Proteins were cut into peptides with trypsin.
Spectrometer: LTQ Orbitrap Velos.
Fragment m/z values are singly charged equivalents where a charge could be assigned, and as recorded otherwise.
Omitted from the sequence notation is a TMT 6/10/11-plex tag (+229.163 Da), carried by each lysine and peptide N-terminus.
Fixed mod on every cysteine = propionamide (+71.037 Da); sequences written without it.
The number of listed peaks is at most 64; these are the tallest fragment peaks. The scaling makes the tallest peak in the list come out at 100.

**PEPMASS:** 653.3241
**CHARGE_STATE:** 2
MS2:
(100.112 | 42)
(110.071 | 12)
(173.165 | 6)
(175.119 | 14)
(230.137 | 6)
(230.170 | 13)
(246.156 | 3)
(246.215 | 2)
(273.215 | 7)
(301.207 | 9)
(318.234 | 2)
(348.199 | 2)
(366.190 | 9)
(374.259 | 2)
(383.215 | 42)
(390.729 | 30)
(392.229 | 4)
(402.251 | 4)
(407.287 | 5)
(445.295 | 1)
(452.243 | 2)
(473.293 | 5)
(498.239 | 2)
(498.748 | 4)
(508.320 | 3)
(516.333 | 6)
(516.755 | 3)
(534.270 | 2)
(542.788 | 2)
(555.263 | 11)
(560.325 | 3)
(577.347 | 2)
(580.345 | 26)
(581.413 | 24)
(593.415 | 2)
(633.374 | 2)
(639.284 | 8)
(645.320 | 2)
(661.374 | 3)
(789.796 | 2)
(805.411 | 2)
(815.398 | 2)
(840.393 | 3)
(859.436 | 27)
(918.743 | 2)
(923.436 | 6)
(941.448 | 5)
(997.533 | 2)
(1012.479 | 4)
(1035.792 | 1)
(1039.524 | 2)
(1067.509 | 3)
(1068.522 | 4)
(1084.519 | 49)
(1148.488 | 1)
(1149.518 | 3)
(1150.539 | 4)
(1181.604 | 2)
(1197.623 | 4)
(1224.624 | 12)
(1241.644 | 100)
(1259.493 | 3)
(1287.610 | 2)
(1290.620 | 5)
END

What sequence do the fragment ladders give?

The neutral mass of the precursor (m/z 653.3241, 2+) is 1304.634 Da.

Starting from water plus a proton (19.018), the y series reads from the C-terminus:
y1 175.119: +156.101 = R
y2 246.156: +71.037 = A
y3 383.215: +137.059 = H
y4 498.239: +115.024 = D
Last y ion to whole peptide (MH+): 807.40 = an unassigned stretch

The b-ion series, read from the N-terminus, with a start of 1.007 (one proton):
b1 301.207: +300.200 = A with the terminal +229.16
b2 402.251: +101.044 = T
b3 473.293: +71.042 = A
b4 560.325: +87.032 = S
b5 661.374: +101.049 = T
b7 923.436: +262.062 = a gap (could be D + M(+15.99), or M + M, in either order)
Difference between MH+ less water and the last b ion: 364.19 = an unassigned stretch

From b 661.374, y 498.239 and the neutral mass: 147.04 = M(+15.99)

The peptide that matches is ATASTM[Oxidation]DHAR, with a calculated mass of 1304.635 Da.

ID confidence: 0.99
Ions assigned: {"175.119": "y1", "246.156": "y2", "383.215": "y3", "498.239": "y4", "301.207": "b1", "402.251": "b2", "473.293": "b3", "560.325": "b4", "661.374": "b5", "923.436": "b7", "366.190": "y3-NH3", "840.393": "y8-CH4SO", "941.448": "y9-CH4SO", "859.436": "b7-CH4SO", "273.215": "a1", "374.259": "a2", "445.295": "a3", "633.374": "a5", "110.071": "immonium H", "230.170": "tag ion"}